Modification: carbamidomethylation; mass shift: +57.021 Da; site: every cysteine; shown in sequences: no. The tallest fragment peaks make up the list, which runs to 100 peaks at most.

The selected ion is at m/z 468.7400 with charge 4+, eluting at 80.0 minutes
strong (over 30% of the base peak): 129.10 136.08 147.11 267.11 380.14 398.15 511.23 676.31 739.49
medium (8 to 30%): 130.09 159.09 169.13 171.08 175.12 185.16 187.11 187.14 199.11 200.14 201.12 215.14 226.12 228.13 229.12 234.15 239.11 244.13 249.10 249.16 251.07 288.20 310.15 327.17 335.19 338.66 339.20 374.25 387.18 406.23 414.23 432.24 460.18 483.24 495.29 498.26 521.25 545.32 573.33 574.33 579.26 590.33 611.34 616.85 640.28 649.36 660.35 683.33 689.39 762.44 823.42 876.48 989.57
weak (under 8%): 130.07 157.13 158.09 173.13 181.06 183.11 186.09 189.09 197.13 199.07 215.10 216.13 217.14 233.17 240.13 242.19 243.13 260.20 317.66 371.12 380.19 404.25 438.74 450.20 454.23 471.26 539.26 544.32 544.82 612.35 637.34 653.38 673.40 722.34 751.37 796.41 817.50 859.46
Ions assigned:
147.11,y1 +K
234.15,y2 +S
335.19,y3 +T
406.23,y4 +A
521.25,y5 +D
649.36,y6 +K
762.44,y7 +L
876.48,y8 +N
438.74,y8²⁺
989.57,y9 +I
495.29,y9²⁺
544.82,y10²⁺ +V
573.33,y11²⁺ +G
616.85,y12²⁺ +S
267.11,b2 +HE
398.15,b3 +M
511.23,b4 +I
640.28,b5 +E
129.10,y1-H2O
130.09,y1-NH3
216.13,y2-H2O
159.09,y3-H2O²⁺
859.46,y8-NH3
249.10,b2-H2O
380.14,b3-H2O
239.11,a2
483.24,a4
226.12,int SGV-H2O
244.13,int SGV
471.26,int NLKD
Peptide candidates:
  HEMIESGVINLKDATSK	90%
Monoisotopic mass: 1870.9459 Da
Cleavages seen: 15 of 16

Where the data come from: Taxonomy: Homo sapiens. Colon mucosa biopsies from ulcerative colitis patients (non-inflamed tissue) and healthy controls were profiled by label-free proteomics to study the host-microbial interacting surface. Ten patients and ten controls were sampled, and each biopsy was analysed in technical triplicate in one batch. Sample conditions: material: colon mucosa biopsy (sigmoid); clinical group: ulcerative colitis (non-inflamed tissue); method: nanoLC C18, Q Exactive Plus, positive DDA, label-free. Fragmentation technique: HCD.